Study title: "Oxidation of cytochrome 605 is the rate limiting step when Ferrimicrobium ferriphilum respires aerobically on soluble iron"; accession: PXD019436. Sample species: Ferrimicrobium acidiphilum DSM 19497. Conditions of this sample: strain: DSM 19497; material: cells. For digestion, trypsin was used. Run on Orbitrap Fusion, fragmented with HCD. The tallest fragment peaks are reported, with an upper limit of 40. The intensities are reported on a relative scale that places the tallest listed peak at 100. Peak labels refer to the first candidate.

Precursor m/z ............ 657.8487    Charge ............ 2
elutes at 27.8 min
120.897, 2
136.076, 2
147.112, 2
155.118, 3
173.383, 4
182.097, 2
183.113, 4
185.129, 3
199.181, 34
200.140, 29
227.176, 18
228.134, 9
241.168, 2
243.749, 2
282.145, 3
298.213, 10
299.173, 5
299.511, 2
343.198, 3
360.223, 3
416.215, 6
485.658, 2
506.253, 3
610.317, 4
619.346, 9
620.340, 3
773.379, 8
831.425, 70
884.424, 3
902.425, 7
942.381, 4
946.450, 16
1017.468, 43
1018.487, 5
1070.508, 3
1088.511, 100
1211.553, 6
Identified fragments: y4 506.253, y5 +L 619.346, y7 +PD 831.425, y7²⁺ 416.215, y8 +D 946.450, y9 +A 1017.468, y10 +A 1088.511, b2 +II 227.176, b3 +A 298.213, y10-H2O 1070.508, a2 199.181, int IA 185.129
Peptide call: IIAADPDLTETR
Reliability: near certain
Elemental formula: C56H95N15O21; Precursor error: +0.1 ppm; Intensity explained: 73%; Backbone bonds with an ion: 6 of 11; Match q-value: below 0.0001; Protein match: Oxygen regulatory protein NreC (nreC1, A0A0D8FX09); Location: 68-79; Taxon: Ferrimicrobium acidiphilum; Precursor neutral mass: 1313.683 Da